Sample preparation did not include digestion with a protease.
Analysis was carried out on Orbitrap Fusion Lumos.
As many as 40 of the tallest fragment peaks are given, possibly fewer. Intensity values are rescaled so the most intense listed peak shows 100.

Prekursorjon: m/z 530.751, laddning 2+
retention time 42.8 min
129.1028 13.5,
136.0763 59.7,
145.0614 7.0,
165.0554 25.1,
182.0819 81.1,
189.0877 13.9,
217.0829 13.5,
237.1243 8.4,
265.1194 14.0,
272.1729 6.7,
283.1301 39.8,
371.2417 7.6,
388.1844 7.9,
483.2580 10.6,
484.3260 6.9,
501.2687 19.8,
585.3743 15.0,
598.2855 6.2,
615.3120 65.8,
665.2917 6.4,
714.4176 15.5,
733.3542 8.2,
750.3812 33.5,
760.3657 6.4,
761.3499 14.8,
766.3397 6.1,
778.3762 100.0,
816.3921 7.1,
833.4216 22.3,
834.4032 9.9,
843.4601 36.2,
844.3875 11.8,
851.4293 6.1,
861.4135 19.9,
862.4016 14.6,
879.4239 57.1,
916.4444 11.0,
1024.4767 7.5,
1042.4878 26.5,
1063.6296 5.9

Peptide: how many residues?
It has 9 residues.

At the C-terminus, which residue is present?
Y, tyrosine.

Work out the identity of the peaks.
182.0819: y1 +Y, 283.1301: y2 +T, 916.4444: y7, 145.0614: b2 +GS, 388.1844: b4 +DK, 501.2687: b5 +I, 615.3120: b6 +N, 778.3762: b7 +Y, 879.4239: b8 +T, 265.1194: y2-H2O, 483.2580: b5-H2O, 598.2855: b6-NH3, 760.3657: b7-H2O, 761.3499: b7-NH3, 861.4135: b8-H2O, 862.4016: b8-NH3, 750.3812: a7, 851.4293: a8, 136.0763: imm(Y)

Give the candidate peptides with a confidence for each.
GSDKINYTY
ID confidence: very strong, 99%
Competing matches: none found

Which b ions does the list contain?
b2, b4, b5, b6, b7 and b8.

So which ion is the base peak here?
The peak at m/z 778.3762 is the ion b7, which here means the first 7 residues (GSDKINY), charge 1+.

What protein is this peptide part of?
NF-kappa-B-repressing factor (NKRF, O15226), residues 193 to 201.